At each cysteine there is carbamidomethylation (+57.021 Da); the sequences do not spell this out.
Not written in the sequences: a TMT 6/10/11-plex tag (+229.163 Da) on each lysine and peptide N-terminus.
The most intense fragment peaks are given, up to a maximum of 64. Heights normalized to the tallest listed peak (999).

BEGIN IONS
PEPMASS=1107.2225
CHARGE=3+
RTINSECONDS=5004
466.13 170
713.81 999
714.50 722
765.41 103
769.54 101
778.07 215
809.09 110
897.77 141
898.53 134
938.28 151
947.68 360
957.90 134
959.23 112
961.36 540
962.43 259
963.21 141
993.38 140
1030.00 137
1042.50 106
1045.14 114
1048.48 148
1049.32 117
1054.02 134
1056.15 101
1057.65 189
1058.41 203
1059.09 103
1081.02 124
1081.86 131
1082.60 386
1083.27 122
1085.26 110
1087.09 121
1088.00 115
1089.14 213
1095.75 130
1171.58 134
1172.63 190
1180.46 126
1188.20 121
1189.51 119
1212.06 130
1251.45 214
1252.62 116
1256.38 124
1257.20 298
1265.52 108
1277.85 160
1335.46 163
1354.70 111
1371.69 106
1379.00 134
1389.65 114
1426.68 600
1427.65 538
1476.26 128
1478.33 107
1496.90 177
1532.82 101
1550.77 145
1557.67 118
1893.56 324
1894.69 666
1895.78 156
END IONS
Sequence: VPT(ph)PSSVASAETNSQQPGPDVPVLEM(ox)K
Probability: 45%
Runners-up: VPTPS(ph)SVASAETNSQQPGPDVPVLEM(ox)K - 15%; VPTPSS(ph)VASAETNSQQPGPDVPVLEM(ox)K - 15%; VPTPSSVAS(ph)AETNSQQPGPDVPVLEM(ox)K - 10%
Localization is not certain.
Species: Homo sapiens
Assigned peaks for the first candidate:
765.41: y(4)
961.36: y(6) +PV
1426.68: y(11)
713.81: y(11)²⁺
778.07: y(12)²⁺ +Q
993.38: y(16)²⁺
1057.65: y(17)²⁺ +E
1265.52: y(22)²⁺
1048.48: b(8)
1335.46: b(11) +SAE
1550.77: b(13) +TN
1893.56: b(16) +SQQ
947.68: b(16)²⁺
1180.46: b(21)²⁺
1277.85: b(23)²⁺ +PV
1042.50: y(7)-H2O
938.28: b(16)-H2O²⁺
962.43: y(6) iso1
1049.32: b(8) iso1
1427.65: y(11) iso1

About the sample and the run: Species: Homo sapiens. Enzyme used for proteolysis: trypsin. Run on Orbitrap Fusion Lumos, fragmented with CID. Fragment m/z values are accurate only to about 0.5.